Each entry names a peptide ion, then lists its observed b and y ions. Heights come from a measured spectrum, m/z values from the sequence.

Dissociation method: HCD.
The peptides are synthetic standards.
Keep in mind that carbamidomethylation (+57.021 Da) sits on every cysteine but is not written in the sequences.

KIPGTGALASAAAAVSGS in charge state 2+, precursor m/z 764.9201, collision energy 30
106.050 4 y(1)
163.071 6 y(2)
242.186 18 b(2)
250.103 20 y(3)
349.172 13 y(4)
405.248 3 b(9)++
420.209 5 y(5)
448.764 4 b(10)++
484.282 22 b(11)++
519.801 88 b(12)++
555.319 100 b(13)++
562.283 3 y(7)
590.838 61 b(14)++
625.367 5 b(7)
640.372 14 b(15)++
683.888 8 b(16)++
712.399 4 b(17)++
738.451 6 b(8)
809.488 9 b(9)
896.520 6 b(10)
967.557 13 b(11)
1038.594 27 b(12)
1109.631 20 b(13)
1180.668 45 b(14)
1279.737 13 b(15)
1287.654 9 y(16)

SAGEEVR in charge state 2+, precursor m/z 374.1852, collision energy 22
159.076 32 b(2)
175.119 5 y(1)
216.098 4 b(3)
274.187 5 y(2)
330.669 6 y(6)++
345.140 1 b(4)
403.230 11 y(3)
532.273 6 y(4)
589.294 100 y(5)
660.331 8 y(6)

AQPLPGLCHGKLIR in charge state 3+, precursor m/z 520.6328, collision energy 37
175.119 24 y(1)
200.103 17 b(2)
288.203 2 y(2)
401.287 4 y(3)
442.250 6 y(7)++
498.792 5 y(8)++
527.303 19 y(9)++
529.382 2 y(4)
575.829 100 y(10)++
586.404 14 y(5)
632.371 6 y(11)++
723.462 15 y(6)
883.493 15 y(7)
996.577 2 y(8)
1053.599 8 y(9)
1150.651 15 y(10)

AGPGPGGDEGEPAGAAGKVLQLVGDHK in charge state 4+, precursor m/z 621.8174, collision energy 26
129.066 1 b(2)
147.113 2 y(1)
226.119 4 b(3)
278.148 1 y(5)++
283.140 7 b(4)
284.172 7 y(2)
334.690 1 y(6)++
380.193 2 b(5)
398.719 1 y(7)++
422.251 1 y(12)+++
437.214 3 b(6)
445.930 1 y(13)+++
455.261 1 y(8)++
456.220 5 y(4)
464.937 3 y(14)+++
494.236 2 b(7)
504.795 1 y(9)++
520.967 100 y(16)+++
555.289 4 y(5)
563.981 1 y(17)+++
597.354 6 y(11)++
609.263 2 b(8)
632.872 10 y(12)++
664.345 1 y(20)+++
668.391 9 y(13)++
696.902 36 y(14)++
732.420 13 y(15)++
734.710 10 y(23)+++
738.305 3 b(9)
753.717 2 y(24)+++
780.946 33 y(16)++
786.068 1 y(25)+++
788.374 1 b(19)++
795.327 6 b(10)
844.916 1 b(20)++
873.979 1 y(18)++
908.945 1 b(21)++
909.515 2 y(8)
924.369 27 b(11)
1008.584 1 y(9)
1092.459 1 b(13)
1149.481 1 b(14)

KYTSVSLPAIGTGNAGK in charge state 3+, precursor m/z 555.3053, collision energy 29
147.113 2 y(1)
204.134 4 y(2)
274.145 2 y(6)++
275.171 3 y(3)
292.166 1 b(2)
333.676 1 b(6)++
359.198 4 y(8)++
389.214 2 y(4)
390.219 2 b(7)++
393.213 1 b(3)
438.745 17 b(8)++
443.243 68 y(10)++
446.236 15 y(5)
474.263 5 b(9)++
480.245 2 b(4)
499.785 1 y(11)++
530.805 1 b(10)++
543.301 2 y(12)++
547.283 19 y(6)
559.316 1 b(11)++
579.314 7 b(5)
604.305 100 y(7)
638.351 2 b(13)++
666.346 21 b(6)
717.389 38 y(8)
730.891 1 b(15)++
759.402 1 b(16)++
779.430 63 b(7)
788.426 23 y(9)
876.483 1 b(8)
885.479 30 y(10)
947.520 49 b(9)
1060.604 1 b(10)
1085.595 1 y(12)

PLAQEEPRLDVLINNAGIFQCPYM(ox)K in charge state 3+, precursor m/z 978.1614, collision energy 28
147.113 14 y(1)
211.144 67 b(2)
282.181 34 b(3)
294.148 27 y(2)
410.240 14 b(4)
539.282 20 b(5)
554.264 100 y(4)
575.299 56 b(10)++
624.833 63 b(11)++
668.325 15 b(6)
681.375 91 b(12)++
714.295 36 y(5)
737.917 27 b(13)++
794.938 23 b(14)++
842.354 25 y(6)
851.960 24 b(15)++
887.478 20 b(16)++
915.989 14 b(17)++
989.422 74 y(7)
1034.563 11 b(9)
1133.080 29 y(19)++
1149.590 18 b(10)
1159.527 63 y(9)
1248.658 34 b(11)
1344.608 16 y(11)
1458.650 18 y(12)
1474.826 34 b(13)

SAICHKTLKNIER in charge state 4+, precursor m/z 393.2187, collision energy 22
159.076 10 b(2)
175.119 1 y(1)
209.126 1 y(3)++
266.148 1 y(4)++
272.160 1 b(3)
285.129 1 b(5)++
304.162 2 y(2)
330.195 1 y(5)++
334.542 1 y(8)+++
347.195 1 b(9)+++
349.176 1 b(6)++
380.228 2 y(9)+++
385.210 1 b(10)+++
386.737 1 y(6)++
417.246 2 y(3)
422.904 1 b(11)+++
433.571 17 y(10)+++
437.261 3 y(7)++
465.919 3 b(12)+++
471.266 100 y(11)+++
494.945 27 y(12)+++
501.309 2 y(8)++
520.289 1 b(9)++
531.289 3 y(4)
569.838 8 y(9)++
577.311 1 b(10)++
633.853 1 b(11)++
649.854 8 y(10)++
659.383 1 y(5)
706.396 1 y(11)++
772.468 1 y(6)
873.515 1 y(7)
911.477 1 b(8)
1001.610 1 y(8)

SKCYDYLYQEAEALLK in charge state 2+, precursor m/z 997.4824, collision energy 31
147.113 41 y(1)
216.134 72 b(2)
260.197 46 y(2)
373.281 22 y(3)
376.165 63 b(3)
444.318 36 y(4)
539.228 22 b(4)
547.237 5 b(8)++
573.361 19 y(5)
611.266 5 b(9)++
644.398 28 y(6)
654.255 44 b(5)
675.787 11 b(10)++
711.306 6 b(11)++
773.440 28 y(7)
775.827 6 b(12)++
811.346 10 b(13)++
817.319 23 b(6)
901.499 40 y(8)
930.403 37 b(7)
953.966 9 y(15)++
1064.562 100 y(9)
1093.466 16 b(8)
1177.646 46 y(10)
1221.525 7 b(9)
1340.710 40 y(11)
1350.567 10 b(10)
1421.604 7 b(11)
1455.737 42 y(12)
1550.647 6 b(12)
1618.800 35 y(13)
1621.684 11 b(13)
1734.768 6 b(14)
1778.831 31 y(14)

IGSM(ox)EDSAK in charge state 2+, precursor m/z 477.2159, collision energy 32
147.113 11 y(1)
171.113 20 b(2)
218.150 4 y(2)
258.145 4 b(3)
305.182 14 y(3)
348.647 4 y(6)++
392.163 10 y(7)++
405.180 1 b(4)
420.209 9 y(4)
420.674 4 y(8)++
549.251 16 y(5)
649.250 2 b(6)
696.287 11 y(6)
783.319 25 y(7)
807.319 1 b(8)
840.340 100 y(8)

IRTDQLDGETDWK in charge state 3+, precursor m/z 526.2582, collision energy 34
147.113 34 y(1)
186.124 5 b(3)++
243.637 2 b(4)++
270.192 7 b(2)
307.666 10 b(5)++
333.192 41 y(2)
364.208 2 b(6)++
371.240 2 b(3)
448.219 9 y(3)
486.267 42 b(4)
549.267 21 y(4)
614.326 100 b(5)
678.309 4 y(5)
727.410 10 b(6)
735.331 34 y(6)
842.437 6 b(7)
850.358 34 y(7)
899.458 3 b(8)
963.442 4 y(8)

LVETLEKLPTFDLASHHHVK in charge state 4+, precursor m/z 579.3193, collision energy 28
147.113 13 y(1)
213.160 29 b(2)
246.181 3 y(2)
329.183 2 y(5)++
342.202 2 b(3)
383.240 3 y(3)
408.217 2 y(7)++
443.250 3 b(4)
463.574 12 y(12)+++
464.759 9 y(8)++
520.299 5 y(4)
522.273 8 y(9)++
543.967 2 y(14)+++
586.981 2 y(15)+++
595.807 7 y(10)++
624.676 10 y(16)+++
646.331 6 y(11)++
658.358 30 y(17)+++
685.377 6 b(6)
690.365 8 b(18)+++
694.857 48 y(12)++
701.372 100 y(18)+++
734.395 28 y(19)+++
744.390 9 y(6)
751.399 15 y(13)++
813.472 3 b(7)
815.447 17 y(14)++
879.968 9 y(15)++
926.556 5 b(8)
1043.538 4 y(9)

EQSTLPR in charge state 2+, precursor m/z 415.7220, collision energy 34
175.119 100 y(1)
258.108 3 b(2)
272.172 52 y(2)
385.256 20 y(3)
486.303 12 y(4)
573.336 51 y(5)
656.325 14 b(6)

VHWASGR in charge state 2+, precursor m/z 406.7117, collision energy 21
175.119 1 y(1)
237.135 61 b(2)
319.172 3 y(3)
357.178 60 y(6)++
390.210 18 y(4)
423.214 8 b(3)
576.289 100 y(5)
713.348 1 y(6)

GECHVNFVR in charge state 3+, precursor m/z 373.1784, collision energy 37
175.119 100 y(1)
187.071 14 b(2)
274.187 44 y(2)
347.102 2 b(3)
386.217 23 y(6)++
421.256 38 y(3)
466.232 1 y(7)++
484.161 3 b(4)
535.299 85 y(4)
583.229 2 b(5)
634.367 93 y(5)
771.426 9 y(6)